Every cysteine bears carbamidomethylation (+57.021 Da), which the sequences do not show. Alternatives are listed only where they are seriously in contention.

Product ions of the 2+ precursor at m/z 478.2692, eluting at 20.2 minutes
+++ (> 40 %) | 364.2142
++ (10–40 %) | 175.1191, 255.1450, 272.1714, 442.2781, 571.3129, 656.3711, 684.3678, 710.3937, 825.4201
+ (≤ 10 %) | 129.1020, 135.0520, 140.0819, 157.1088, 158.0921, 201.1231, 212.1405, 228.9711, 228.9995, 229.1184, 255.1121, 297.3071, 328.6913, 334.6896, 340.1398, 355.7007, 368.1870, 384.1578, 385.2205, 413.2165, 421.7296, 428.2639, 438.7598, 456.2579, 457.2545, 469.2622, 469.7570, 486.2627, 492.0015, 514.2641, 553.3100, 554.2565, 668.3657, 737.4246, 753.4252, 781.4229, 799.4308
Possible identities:
#1 IDREGIPR	very high
Chemical formula: C40H70N14O13
Calculated monoisotopic mass: 954.5247 Da
Explained intensity: 85%
Observed mass: 954.524 Da
Annotated peaks:
y1-18 157.1088
y1-17 158.0921
y1 175.1191
a2 201.1231
b2 229.1184
y2-17 255.1450
y2 272.1714
y6-17^2 355.7007
y6^2 364.2142
b3 385.2205
y7-17^2 413.2165
y7^2 421.7296
y4 442.2781
int(REGI) 456.2579
precursor-18^2 469.2622
precursor-17^2 469.7570
b4 514.2641
y5-18 553.3100
b5-17 554.2565
y5 571.3129
a6 656.3711
b6 684.3678
y6-17 710.3937
a7 753.4252
b7 781.4229
y7-17 825.4201

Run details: Conditions of this sample: organism: Metallosphaera javensis; material: whole cells; treatment: none (host monoculture). Proteins were subjected to digestion with trypsin. Fragment spectra were generated by HCD and measured on Orbitrap Exploris 480.